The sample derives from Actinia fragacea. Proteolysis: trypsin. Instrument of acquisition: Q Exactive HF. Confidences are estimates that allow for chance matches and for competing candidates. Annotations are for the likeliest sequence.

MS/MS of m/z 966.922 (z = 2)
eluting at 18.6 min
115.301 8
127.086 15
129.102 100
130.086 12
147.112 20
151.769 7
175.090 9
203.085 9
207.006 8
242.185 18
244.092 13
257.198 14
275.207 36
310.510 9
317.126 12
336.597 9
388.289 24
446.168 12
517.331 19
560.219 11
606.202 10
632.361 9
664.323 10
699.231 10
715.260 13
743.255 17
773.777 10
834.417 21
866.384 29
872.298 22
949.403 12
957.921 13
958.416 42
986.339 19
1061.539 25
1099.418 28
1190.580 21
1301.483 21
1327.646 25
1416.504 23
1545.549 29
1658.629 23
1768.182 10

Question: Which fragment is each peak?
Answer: y1-H2O = 129.102; prec-NH3++ = 958.416; y2 = 275.207; b13 = 1545.549; b9 = 1099.418; y9 = 1061.539; y11 = 1327.646; y3 = 388.289; b12 = 1416.504; b14 = 1658.629; b7 = 872.298; y7 = 834.417; y10 = 1190.580; b11 = 1301.483; y1 = 147.112; y4 = 517.331; b8 = 986.339; internal LK = 242.185; b6 = 743.255; y2-H2O = 257.198; prec-H2O++ = 957.921; internal NE = 244.092; a6 = 715.260; b4 = 446.168; b3 = 317.126; y1-NH3 = 130.086; b5 = 606.202; y11++ = 664.323; y5 = 632.361; b2 = 203.085; a2 = 175.090

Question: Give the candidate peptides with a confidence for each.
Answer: AMNEC(+57.02)HENLSDDELKK, 99%

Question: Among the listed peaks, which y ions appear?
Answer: y1, y2, y3, y4, y5, y7, y9, y10 and y11.

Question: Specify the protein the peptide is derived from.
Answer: Calmodulin-like isoform X1 (LOC116309065, A0A6P8J5S5, Actinia tenebrosa), residues 144 to 159.

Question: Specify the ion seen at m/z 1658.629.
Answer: m/z 1658.629 represents b14, namely the first 14 residues (AMNECHENLSDDEL), charge 1+.